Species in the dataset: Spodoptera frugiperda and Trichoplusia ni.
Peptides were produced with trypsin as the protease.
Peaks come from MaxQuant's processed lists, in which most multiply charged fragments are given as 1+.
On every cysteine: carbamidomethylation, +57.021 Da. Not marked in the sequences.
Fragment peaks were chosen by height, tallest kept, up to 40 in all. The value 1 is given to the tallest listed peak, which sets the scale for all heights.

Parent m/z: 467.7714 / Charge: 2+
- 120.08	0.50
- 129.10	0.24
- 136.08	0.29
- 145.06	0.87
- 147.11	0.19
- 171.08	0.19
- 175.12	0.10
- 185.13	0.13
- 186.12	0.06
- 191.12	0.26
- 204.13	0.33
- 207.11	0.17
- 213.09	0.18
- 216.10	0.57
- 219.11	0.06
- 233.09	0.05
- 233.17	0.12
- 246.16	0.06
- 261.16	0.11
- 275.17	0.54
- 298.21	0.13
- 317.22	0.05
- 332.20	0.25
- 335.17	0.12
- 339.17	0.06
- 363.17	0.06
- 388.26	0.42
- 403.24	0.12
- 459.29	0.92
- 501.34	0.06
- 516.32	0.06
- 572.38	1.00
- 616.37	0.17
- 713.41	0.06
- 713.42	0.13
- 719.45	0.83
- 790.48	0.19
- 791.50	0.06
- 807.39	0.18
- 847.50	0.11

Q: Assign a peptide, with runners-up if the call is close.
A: SGAFLALAGK
Match probability: 99%

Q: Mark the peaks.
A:
ion	m/z
imm. F	120.08
y1-H2O	129.10
b2	145.06
y1	147.11
internal LA	185.13
y2-H2O	186.12
internal AF-CO	191.12
y2	204.13
b3	216.10
internal AF	219.11
internal FL-CO	233.17
internal FL	261.16
y3	275.17
internal LAL	298.21
internal AFL	332.20
a4	335.17
b4	363.17
y4	388.26
internal AFLA	403.24
y5	459.29
y6	572.38
y7	719.45
y8	790.48
y9	847.50